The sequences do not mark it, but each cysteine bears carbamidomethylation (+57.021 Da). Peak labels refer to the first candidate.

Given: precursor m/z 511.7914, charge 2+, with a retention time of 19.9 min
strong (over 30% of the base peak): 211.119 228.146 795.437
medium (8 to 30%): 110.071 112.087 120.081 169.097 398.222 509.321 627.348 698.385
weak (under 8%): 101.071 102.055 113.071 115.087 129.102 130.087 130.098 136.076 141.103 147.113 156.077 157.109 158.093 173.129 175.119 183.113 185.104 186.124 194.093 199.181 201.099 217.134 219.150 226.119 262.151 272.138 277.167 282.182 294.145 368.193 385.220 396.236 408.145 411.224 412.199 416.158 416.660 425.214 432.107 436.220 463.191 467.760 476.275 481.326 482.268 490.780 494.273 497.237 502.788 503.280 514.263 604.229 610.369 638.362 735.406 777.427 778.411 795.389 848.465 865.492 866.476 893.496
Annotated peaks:
ion	m/z
y(1)	175.12
y(3)	385.22
y(4)	514.26
y(5)	627.35
y(6)	698.39
y(7)	795.44
y(7)++	398.22
y(8)++	476.28
b(2)	228.15
b(4)	396.24
b(5)	509.32
b(6)	638.36
b(7)++	368.19
b(8)	848.47
y(1)-H2O	157.11
y(1)-NH3	158.09
y(4)-NH3	497.24
y(7)-H2O	777.43
y(7)-NH3	778.41
y(8)-NH3++	467.76
b(2)-NH3	211.12
a(5)	481.33
a(6)	610.37
prec-H2O++	502.79
prec-NH3++	503.28
int. PA-CO	141.10
int. PA	169.10
int. PAL	282.18
int. PALE	411.22
immonium E	102.06
immonium R-NH3	112.09
Leading candidate: ARPALED(-h2o)LR, probability 0.85 or something else, probability 0.15
Molecular formula: C44H75N15O13; Calculated monoisotopic mass: 1021.5669 Da; Precursor error: +1.3 ppm; Intensity explained: 74%; Bonds covered: 8 of 8; Source protein: Apolipoprotein A-I (Apoa1, Q00623); Protein positions: 228-236; Species: Mus musculus; Observed mass: 1021.568 Da; Order not shown by the fragments: none

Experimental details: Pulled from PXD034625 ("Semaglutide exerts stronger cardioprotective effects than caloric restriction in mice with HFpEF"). Source organism: Mus musculus. Conditions of this sample: material: blood plasma. The protease here was trypsin. Acquired with HCD fragmentation.